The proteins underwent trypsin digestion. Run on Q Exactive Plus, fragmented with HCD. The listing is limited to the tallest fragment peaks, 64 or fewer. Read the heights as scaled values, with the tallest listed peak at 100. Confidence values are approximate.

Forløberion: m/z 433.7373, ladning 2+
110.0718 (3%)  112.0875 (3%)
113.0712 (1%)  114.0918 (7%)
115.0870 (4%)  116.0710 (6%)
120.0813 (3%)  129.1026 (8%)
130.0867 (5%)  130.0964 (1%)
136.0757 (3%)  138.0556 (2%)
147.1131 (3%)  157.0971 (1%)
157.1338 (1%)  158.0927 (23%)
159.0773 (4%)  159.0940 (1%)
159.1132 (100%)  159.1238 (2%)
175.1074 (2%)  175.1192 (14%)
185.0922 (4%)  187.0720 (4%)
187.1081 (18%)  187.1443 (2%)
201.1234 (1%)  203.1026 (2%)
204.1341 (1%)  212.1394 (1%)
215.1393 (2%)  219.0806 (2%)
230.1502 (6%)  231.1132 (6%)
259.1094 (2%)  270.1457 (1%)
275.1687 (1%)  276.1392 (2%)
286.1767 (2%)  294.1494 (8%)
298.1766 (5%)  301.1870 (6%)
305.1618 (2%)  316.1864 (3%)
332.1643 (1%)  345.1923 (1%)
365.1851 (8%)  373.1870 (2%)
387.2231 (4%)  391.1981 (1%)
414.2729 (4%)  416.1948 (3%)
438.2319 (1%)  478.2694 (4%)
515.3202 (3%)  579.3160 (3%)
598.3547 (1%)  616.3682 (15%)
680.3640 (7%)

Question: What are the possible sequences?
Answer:
1. SVTTLAM(ox)K	99%

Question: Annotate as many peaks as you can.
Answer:
* 147.1131 = y1
* 294.1494 = y2
* 365.1851 = y3
* 478.2694 = y4
* 579.3160 = y5
* 680.3640 = y6
* 187.1081 = b2
* 129.1026 = y1-H2O
* 130.0867 = y1-NH3
* 230.1502 = y2-CH4SO
* 276.1392 = y2-H2O
* 301.1870 = y3-CH4SO
* 414.2729 = y4-CH4SO
* 515.3202 = y5-CH4SO
* 616.3682 = y6-CH4SO
* 270.1457 = b3-H2O
* 159.1132 = a2
* 175.1074 = internal TT-CO
* 185.0922 = internal TT-H2O
* 187.1443 = internal TL-CO
* 201.1234 = internal VT
* 203.1026 = internal TT
* 215.1393 = internal TL
* 219.0806 = internal AM(ox)
* 286.1767 = internal TLA
* 298.1766 = internal TTL-H2O
* 316.1864 = internal TTL
* 332.1643 = internal LAM(ox)
* 387.2231 = internal TTLA

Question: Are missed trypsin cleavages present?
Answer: Missed cleavages: none.

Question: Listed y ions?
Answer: y1, y2, y3, y4, y5 and y6.

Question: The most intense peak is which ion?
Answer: m/z 159.1132 is identified as a2, representing the first 2 residues (SV), charge 1+, minus CO.

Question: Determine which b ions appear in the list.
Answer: b2.